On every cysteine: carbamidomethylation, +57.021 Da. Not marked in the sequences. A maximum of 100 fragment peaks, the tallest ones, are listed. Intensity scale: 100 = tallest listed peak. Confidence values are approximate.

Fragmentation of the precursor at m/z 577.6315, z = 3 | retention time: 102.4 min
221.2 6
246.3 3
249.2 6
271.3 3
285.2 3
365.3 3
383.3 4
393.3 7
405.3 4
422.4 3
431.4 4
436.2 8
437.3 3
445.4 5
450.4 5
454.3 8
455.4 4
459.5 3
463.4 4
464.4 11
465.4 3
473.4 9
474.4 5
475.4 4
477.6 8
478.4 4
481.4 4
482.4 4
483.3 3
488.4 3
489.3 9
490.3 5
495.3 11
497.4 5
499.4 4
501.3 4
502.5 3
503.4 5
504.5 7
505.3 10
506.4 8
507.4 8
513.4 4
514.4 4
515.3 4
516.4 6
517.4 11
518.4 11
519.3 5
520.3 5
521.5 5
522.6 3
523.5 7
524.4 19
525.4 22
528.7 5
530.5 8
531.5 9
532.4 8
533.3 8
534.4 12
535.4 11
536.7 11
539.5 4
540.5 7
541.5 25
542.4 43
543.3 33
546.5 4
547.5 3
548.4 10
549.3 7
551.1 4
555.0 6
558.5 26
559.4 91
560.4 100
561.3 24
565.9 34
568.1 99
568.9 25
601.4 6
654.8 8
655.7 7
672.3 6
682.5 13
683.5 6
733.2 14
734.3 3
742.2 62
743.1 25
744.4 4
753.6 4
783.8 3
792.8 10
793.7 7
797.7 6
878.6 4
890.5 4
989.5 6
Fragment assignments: none made
Sequence: no reliable match
Observed mass: 1729.873 Da

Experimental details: Organism(s): Homo sapiens. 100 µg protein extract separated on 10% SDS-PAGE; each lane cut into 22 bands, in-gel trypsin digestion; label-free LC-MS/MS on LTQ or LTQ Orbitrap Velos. Sample details: material: carotid atherosclerotic plaque tissue; clinical group: carotid atherosclerosis; method: SDS-PAGE in-gel tryptic digest, label-free LC-MS/MS; fraction: gel band 12. The digestion used trypsin. These are CID spectra. Fragment masses are of low resolution, good to about 0.5 m/z.